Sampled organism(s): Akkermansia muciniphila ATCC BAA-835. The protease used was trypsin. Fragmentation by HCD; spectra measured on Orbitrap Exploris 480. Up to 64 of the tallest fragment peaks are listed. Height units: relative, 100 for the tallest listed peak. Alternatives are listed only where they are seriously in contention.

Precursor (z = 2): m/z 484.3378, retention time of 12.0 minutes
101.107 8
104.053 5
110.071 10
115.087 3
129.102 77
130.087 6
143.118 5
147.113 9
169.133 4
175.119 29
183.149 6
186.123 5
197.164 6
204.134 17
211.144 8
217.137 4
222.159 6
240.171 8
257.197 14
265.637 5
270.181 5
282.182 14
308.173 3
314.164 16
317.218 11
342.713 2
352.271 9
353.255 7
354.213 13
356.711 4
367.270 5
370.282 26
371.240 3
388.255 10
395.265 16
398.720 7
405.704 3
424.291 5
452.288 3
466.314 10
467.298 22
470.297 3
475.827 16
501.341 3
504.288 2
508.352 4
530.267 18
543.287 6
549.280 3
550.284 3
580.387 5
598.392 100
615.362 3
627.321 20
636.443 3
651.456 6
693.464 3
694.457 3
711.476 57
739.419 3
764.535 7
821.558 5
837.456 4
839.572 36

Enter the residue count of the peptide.
It has 9 residues.

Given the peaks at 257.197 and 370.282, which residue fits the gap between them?
The residue matching the gap of 113.085 is leucine or isoleucine (L/I), residue mass 113.084.

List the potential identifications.
1) KKIPLALGK | very high

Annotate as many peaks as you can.
101.107 [a1]; 129.102 [y1-H2O]; 130.087 [y1-NH3]; 147.113 [y1]; 183.149 [int IP-CO]; 186.123 [y2-H2O]; 204.134 [y2]; 211.144 [int IP]; 240.171 [b2-NH3]; 257.197 [b2]; 282.182 [int PLA]; 317.218 [y3]; 352.271 [b3-H2O]; 353.255 [b3-NH3]; 370.282 [b3]; 388.255 [y4]; 395.265 [int IPLA]; 452.288 [int PLALG]; 475.827 [precursor-NH3²⁺]; 501.341 [y5]; 598.392 [y6]; 651.456 [b6]; 711.476 [y7]; 764.535 [b7]; 821.558 [b8]; 839.572 [y8]

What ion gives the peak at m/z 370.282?
m/z 370.282, ion b3, the first 3 residues (KKI), charge 1+.